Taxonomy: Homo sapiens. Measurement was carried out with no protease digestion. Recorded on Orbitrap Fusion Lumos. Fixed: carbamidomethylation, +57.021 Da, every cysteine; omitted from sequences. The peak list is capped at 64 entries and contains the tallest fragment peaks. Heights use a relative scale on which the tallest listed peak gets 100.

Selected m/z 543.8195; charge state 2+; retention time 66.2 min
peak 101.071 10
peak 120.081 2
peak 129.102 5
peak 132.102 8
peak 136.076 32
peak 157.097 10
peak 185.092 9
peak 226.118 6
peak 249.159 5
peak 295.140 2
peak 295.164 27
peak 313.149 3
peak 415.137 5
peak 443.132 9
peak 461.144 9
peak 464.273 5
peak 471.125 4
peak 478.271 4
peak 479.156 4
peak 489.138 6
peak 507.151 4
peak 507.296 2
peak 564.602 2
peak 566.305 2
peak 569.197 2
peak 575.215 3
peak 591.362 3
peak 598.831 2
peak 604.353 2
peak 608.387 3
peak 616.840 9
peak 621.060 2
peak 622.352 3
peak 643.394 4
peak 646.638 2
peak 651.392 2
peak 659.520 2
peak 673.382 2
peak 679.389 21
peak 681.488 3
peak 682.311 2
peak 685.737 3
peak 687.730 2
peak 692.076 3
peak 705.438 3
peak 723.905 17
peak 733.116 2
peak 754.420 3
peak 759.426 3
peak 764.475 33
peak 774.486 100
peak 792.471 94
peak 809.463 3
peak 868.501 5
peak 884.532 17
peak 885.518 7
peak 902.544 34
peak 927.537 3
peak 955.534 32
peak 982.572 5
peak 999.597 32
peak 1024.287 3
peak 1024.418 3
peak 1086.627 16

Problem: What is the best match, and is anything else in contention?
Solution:
1. SPQPRLIYL - 99%

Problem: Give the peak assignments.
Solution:
132.102 y1
295.164 y2
774.486 y6
902.544 y7
999.597 y8
185.092 b2
313.149 b3
566.305 b5
679.389 b6
792.471 b7
955.534 b8
478.271 b8(2+)
885.518 y7-NH3
982.572 y8-NH3
295.140 b3-H2O
157.097 a2
651.392 a6
764.475 a7
927.537 a8
1086.627 precursor
226.118 int. PQ
643.394 int. PRLIY
705.438 int. PQPRLI
101.071 immonium Q
136.076 immonium Y

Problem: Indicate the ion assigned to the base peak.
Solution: At m/z 774.486: y6, corresponding to the last 6 residues (PRLIYL), charge 1+.

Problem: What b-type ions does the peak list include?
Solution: b2, b3, b5, b6, b7 and b8.

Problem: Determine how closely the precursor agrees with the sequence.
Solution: Calculated m/z: 543.8189; error: +1.0 ppm.

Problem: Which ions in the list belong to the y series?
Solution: y1, y2, y6, y7 and y8.